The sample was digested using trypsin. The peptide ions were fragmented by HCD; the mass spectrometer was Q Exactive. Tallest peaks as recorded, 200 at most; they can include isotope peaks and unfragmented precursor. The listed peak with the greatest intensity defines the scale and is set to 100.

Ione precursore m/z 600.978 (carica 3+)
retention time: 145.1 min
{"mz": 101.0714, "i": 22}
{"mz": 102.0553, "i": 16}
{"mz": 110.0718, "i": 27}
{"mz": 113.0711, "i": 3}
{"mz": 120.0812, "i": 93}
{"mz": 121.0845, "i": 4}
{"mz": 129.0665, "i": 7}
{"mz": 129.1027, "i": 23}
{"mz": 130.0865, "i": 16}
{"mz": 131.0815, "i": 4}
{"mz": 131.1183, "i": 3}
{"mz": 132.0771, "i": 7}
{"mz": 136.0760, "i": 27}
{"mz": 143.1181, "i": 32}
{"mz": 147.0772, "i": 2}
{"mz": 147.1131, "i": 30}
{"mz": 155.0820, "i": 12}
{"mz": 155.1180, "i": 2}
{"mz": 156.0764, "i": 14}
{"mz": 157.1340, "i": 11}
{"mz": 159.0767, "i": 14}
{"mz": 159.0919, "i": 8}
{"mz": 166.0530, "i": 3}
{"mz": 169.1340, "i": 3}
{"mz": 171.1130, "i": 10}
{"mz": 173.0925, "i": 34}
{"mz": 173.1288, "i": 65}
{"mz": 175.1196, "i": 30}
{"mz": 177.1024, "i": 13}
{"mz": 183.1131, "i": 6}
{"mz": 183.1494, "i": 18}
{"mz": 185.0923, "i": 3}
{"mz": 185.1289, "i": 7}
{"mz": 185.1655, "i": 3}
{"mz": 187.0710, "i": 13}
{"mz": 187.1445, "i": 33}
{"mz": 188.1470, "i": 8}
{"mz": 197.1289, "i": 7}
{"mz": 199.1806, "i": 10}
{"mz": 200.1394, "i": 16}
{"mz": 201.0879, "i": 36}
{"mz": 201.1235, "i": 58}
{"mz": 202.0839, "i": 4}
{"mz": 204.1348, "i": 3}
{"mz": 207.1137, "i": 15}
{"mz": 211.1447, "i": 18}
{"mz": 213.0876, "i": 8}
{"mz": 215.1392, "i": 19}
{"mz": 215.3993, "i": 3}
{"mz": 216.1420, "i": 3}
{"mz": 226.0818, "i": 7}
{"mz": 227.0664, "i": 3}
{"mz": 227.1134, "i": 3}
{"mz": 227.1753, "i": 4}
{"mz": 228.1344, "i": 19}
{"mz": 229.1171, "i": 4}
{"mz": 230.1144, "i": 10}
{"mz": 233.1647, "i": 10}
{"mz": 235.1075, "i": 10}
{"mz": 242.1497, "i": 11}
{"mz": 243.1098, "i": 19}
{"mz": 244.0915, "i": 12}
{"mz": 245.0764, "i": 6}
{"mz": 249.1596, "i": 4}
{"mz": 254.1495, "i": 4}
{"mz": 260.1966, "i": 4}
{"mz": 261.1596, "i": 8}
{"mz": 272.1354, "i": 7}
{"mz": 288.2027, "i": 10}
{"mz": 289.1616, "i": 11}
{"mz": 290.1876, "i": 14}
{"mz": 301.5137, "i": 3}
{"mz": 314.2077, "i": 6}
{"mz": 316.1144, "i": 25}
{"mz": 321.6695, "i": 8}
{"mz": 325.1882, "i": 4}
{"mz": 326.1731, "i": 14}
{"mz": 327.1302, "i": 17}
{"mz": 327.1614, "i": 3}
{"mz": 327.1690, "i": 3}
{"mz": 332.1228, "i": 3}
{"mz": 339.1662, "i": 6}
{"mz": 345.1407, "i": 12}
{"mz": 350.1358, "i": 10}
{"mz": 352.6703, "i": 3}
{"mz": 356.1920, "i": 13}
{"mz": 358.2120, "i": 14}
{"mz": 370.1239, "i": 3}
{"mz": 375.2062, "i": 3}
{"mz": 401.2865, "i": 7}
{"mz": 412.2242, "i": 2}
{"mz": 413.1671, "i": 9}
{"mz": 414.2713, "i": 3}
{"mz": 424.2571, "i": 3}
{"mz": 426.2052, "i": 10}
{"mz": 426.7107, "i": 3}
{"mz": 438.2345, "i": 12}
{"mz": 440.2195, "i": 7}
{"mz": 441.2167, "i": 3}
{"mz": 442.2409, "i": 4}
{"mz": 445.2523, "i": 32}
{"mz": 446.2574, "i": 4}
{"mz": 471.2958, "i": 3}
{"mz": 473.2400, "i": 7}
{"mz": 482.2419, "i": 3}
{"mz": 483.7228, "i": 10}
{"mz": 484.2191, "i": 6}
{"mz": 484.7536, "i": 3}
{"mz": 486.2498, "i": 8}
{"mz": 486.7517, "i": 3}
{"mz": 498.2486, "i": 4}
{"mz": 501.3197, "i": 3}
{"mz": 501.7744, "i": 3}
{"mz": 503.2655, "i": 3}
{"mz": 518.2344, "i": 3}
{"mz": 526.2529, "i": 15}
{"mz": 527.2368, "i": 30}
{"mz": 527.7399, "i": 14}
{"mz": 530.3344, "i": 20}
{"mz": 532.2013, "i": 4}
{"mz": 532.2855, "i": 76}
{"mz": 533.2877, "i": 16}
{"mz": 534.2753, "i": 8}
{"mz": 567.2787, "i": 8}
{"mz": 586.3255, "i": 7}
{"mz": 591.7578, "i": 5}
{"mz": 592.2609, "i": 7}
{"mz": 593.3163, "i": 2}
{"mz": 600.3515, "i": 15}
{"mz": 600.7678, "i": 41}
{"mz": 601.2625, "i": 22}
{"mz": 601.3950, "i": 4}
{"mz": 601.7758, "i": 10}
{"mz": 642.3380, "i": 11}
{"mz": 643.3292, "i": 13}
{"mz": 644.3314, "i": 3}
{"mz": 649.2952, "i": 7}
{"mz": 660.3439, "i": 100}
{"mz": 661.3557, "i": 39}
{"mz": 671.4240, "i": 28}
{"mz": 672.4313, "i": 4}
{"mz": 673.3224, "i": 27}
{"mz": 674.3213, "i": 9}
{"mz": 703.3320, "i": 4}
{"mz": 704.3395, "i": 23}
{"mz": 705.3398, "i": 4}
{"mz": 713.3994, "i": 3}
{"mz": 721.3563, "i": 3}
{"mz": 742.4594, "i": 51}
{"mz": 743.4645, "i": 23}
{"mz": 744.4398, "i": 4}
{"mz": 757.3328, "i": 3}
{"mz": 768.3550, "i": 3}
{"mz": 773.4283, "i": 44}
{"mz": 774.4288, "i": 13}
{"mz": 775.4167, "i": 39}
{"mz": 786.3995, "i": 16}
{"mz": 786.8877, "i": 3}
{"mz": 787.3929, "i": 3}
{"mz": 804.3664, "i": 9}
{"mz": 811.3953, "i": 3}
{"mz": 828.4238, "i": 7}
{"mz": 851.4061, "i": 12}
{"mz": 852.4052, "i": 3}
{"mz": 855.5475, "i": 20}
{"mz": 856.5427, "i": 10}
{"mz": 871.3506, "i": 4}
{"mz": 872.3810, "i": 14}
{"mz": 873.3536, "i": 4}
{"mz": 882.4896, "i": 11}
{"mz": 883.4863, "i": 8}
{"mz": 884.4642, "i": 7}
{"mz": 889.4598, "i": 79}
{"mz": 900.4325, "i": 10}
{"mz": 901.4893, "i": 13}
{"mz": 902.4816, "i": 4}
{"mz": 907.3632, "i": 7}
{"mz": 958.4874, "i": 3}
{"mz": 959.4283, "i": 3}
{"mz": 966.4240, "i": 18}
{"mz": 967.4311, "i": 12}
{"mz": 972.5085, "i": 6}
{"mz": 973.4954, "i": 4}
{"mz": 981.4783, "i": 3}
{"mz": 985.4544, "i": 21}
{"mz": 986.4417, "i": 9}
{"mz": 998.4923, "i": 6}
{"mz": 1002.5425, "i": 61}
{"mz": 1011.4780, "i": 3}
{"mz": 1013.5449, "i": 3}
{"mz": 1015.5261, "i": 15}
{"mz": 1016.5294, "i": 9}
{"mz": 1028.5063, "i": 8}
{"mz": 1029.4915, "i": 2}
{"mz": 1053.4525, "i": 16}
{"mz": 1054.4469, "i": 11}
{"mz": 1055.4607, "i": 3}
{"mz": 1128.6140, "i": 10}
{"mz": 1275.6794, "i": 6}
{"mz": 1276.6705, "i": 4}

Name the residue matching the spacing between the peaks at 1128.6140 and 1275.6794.
Observed 147.0654, residue mass 147.0684, matched to phenylalanine (F).

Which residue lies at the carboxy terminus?
R, that is, arginine.

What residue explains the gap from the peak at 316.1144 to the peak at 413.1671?
Observed difference: 97.0527. Matching residue: proline (P). Residue mass: 97.0528.

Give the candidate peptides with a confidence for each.
AEDPLFLNQLQSGVNR (confidence 0.99)

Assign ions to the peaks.
imm(Q) at 101.0714, imm(E) at 102.0553, imm(F) at 120.0812, imm(F) iso1 at 121.0845, a2 at 173.0925, y1 at 175.1196, b2 at 201.0879, y2-NH3 at 272.1354, y2 at 289.1616, b3 at 316.1144, y6-H2O^2 at 321.6695, internal DPL at 326.1731, internal LNQ at 356.1920, internal PLF at 358.2120, internal FLN at 375.2062, b4 at 413.1671, y8-H2O^2 at 442.2409, y4 at 445.2523, y4 iso1 at 446.2574, internal PLFL at 471.2958, internal DPLF at 473.2400, internal FLNQ at 503.2655, b5 at 526.2529, y5 at 532.2855, y5 iso1 at 533.2877, y6-H2O at 642.3380, y6 at 660.3439, b6 at 673.3224, b6 iso1 at 674.3213, internal PLFLNQ at 713.3994, y7 at 773.4283, y7 iso1 at 774.4288, b7 at 786.3995, y8-NH3 at 884.4642, y8 at 901.4893, y9-NH3 at 998.4923, b9-NH3 at 1011.4780, y9 at 1015.5261, y9 iso1 at 1016.5294, b9 at 1028.5063, y10 at 1128.6140, y11 at 1275.6794

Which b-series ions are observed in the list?
b2, b3, b4, b5, b6, b7 and b9.